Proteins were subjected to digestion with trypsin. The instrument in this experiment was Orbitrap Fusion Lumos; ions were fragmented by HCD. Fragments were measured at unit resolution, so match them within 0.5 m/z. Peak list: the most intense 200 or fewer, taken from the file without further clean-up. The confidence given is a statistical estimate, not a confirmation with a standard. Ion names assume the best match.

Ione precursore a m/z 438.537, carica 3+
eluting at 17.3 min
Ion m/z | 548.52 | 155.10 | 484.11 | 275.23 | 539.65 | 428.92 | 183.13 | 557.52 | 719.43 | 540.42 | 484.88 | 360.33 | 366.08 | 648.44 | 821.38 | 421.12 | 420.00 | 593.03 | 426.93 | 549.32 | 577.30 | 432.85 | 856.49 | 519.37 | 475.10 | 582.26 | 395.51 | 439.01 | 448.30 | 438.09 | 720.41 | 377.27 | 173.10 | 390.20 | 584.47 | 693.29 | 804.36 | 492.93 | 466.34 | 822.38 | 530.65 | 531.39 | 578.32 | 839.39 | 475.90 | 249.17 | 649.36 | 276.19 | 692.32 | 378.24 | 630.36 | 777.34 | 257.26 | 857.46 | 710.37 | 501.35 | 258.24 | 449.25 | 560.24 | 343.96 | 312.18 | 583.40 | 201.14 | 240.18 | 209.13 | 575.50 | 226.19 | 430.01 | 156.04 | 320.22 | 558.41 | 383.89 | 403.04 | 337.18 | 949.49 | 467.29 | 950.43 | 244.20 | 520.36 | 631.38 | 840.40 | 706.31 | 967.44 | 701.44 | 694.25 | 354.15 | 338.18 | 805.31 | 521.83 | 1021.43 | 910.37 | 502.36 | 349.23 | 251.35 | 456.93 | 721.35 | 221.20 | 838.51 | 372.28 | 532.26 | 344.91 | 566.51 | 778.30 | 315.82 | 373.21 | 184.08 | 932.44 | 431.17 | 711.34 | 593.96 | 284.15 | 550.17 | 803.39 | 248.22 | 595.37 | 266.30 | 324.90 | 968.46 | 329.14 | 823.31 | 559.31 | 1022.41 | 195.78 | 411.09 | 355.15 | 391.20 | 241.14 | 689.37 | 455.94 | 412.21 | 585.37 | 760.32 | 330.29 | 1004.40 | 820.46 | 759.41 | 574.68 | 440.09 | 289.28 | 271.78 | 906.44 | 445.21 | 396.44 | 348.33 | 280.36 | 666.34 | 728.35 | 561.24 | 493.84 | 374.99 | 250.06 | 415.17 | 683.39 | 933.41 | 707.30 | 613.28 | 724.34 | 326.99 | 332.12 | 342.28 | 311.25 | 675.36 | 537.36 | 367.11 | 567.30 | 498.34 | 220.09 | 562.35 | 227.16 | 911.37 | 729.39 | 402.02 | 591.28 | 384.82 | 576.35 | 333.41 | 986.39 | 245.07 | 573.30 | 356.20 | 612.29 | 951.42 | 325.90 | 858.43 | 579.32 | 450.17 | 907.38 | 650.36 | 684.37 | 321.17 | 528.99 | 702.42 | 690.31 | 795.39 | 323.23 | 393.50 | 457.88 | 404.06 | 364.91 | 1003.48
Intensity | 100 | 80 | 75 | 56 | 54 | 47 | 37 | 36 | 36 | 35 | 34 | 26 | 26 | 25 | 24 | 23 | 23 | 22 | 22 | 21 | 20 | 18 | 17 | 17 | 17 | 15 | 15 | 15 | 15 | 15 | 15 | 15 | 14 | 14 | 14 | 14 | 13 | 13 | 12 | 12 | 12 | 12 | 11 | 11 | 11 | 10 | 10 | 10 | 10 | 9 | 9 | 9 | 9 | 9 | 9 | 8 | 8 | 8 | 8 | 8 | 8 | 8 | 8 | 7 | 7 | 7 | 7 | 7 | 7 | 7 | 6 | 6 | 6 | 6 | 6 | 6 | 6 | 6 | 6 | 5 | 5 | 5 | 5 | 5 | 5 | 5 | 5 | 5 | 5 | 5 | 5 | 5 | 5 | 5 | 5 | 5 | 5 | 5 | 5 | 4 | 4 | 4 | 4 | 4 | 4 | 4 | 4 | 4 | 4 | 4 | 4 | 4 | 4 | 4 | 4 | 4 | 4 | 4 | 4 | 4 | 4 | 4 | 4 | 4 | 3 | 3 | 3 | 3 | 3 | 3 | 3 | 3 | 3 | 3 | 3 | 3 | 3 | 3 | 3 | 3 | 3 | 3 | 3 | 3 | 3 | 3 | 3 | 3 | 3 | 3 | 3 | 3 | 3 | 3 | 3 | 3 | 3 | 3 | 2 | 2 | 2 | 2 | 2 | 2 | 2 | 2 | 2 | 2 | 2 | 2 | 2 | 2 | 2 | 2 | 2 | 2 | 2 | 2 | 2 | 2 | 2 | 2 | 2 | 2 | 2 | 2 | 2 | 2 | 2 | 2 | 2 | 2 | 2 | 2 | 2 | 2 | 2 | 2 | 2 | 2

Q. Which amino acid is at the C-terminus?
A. Residue: lysine (K).

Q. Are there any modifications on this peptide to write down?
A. No.

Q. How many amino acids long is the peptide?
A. 11 residues in total.

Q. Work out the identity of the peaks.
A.
mz,ion
275.23,y_2
519.37,y_4
648.44,y_5
719.43,y_6
360.33,y_6²⁺
856.49,y_7
428.92,y_7²⁺
492.93,y_8²⁺
557.52,y_9²⁺
593.03,y_10²⁺
201.14,b_2
595.37,b_5
666.34,b_6
795.39,b_7
584.47,b_10²⁺
257.26,y_2-H2O
501.35,y_4-H2O
548.52,y_9-H2O²⁺
183.13,b_2-H2O
577.30,b_5-H2O
777.34,b_7-H2O
173.10,a_2
432.85,precursor-H2O³⁺
649.36,y_5 isotope
720.41,y_6 isotope
778.30,b_7-H2O isotope
857.46,y_7 isotope

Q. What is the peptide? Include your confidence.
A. EAEQHAEEDKK [very strong, 99%]